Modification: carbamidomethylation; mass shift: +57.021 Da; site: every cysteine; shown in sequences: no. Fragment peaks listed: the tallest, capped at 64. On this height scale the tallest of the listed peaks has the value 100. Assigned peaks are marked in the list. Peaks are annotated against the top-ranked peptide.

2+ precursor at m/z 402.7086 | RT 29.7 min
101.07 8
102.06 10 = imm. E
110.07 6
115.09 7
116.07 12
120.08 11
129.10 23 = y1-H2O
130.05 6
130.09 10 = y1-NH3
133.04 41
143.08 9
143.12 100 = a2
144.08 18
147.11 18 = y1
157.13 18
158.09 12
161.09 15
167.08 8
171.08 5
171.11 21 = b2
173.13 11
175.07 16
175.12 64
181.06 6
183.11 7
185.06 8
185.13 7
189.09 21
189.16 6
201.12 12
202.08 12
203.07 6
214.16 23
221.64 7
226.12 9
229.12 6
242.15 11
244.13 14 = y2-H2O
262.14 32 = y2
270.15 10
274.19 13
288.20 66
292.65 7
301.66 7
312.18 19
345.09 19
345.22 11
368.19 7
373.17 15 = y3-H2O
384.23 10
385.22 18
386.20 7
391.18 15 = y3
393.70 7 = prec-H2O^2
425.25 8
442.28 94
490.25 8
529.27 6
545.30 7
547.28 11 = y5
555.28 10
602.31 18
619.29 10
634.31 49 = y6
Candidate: GISGVEDK
Estimated confidence: 99%
Modified residues: none
Precursor error: +0.2 ppm
Matched intensity: 30%
Source protein: Transketolase (TKT, F1P1A5)
Location: 247-254

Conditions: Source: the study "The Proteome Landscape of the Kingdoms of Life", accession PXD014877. Sample details: organism: Gallus gallus; fraction: high-pH fraction 7. Protease: trypsin. Which instrument and fragmentation? Q Exactive and HCD.